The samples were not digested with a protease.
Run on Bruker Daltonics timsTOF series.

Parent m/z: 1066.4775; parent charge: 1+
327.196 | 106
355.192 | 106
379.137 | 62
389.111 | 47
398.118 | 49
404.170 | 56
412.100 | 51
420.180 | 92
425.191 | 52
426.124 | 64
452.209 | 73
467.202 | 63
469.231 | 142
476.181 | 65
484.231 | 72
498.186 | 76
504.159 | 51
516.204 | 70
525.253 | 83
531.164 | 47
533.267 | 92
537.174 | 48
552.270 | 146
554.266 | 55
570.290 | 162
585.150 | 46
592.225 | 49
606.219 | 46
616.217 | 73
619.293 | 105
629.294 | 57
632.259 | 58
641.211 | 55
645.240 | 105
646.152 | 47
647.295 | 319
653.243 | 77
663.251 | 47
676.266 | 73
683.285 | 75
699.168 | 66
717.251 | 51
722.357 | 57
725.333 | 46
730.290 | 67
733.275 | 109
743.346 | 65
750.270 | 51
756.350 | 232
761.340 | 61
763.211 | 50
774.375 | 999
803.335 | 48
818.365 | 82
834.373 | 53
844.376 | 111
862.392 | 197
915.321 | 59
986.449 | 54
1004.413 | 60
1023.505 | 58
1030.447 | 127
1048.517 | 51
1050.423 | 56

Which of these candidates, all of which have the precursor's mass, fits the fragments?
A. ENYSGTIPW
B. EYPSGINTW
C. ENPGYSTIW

B. Matching b and y ions: 1 for A, 6 for B and 1 for C.

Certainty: very high
Annotated peaks:
  420.180 y3
  533.267 y4
  774.375 y7
  647.295 b6
  761.340 b7
  862.392 b8
  756.350 y7-H2O
  516.204 b5-H2O
  629.294 b6-H2O
  743.346 b7-H2O
  844.376 b8-H2O
  355.192 internal PSGI
  469.231 internal PSGIN
  570.290 internal PSGINT